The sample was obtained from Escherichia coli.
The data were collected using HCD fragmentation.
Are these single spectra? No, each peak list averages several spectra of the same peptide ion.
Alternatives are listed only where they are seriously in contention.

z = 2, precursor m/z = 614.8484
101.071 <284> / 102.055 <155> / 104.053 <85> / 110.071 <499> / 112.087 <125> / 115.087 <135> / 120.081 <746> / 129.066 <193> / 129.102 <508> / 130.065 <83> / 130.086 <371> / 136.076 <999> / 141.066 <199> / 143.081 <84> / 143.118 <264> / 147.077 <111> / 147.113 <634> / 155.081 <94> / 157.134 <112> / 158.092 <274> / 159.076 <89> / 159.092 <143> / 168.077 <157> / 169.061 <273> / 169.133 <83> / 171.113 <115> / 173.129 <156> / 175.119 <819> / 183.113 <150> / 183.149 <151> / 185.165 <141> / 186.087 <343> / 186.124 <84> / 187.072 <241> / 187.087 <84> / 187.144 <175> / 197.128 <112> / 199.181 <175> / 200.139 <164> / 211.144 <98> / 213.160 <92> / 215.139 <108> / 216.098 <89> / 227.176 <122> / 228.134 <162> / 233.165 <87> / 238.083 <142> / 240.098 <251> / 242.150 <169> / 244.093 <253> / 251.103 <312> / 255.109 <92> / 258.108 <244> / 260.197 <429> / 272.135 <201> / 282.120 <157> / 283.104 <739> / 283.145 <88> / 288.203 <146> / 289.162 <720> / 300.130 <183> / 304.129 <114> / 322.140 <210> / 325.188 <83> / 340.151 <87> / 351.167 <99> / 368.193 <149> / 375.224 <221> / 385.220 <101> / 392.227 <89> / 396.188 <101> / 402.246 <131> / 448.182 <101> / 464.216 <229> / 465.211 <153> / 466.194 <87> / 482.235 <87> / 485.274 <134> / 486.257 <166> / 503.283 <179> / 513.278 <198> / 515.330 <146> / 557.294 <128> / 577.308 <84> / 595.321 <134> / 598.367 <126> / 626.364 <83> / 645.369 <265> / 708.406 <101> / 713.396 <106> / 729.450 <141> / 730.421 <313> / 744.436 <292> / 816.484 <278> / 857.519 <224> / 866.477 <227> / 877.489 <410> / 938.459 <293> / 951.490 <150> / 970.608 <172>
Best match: QGNLSLLQDIK (almost certain)
Modifications: none; Elemental formula: C53H93N15O18; Theoretical neutral mass: 1227.6823 Da; Order not shown by the fragments: Q1-G2
Explained peaks:
ion	m/z
a1	101.071
y1-H2O	129.102
y1-NH3	130.086
y1	147.113
a2	158.092
b2-H2O	168.077
b2-NH3	169.061
b2	186.087
b2 isotope	187.087
y2	260.197
a3	272.135
b3-H2O	282.120
b3-NH3	283.104
b3	300.130
y3	375.224
b4-NH3	396.188
b5-H2O	482.235
y4-H2O	485.274
y4-NH3	486.257
y4	503.283
b6-H2O	595.321
b7-H2O	708.406
y6	729.450
y7	816.484
b9-H2O	951.490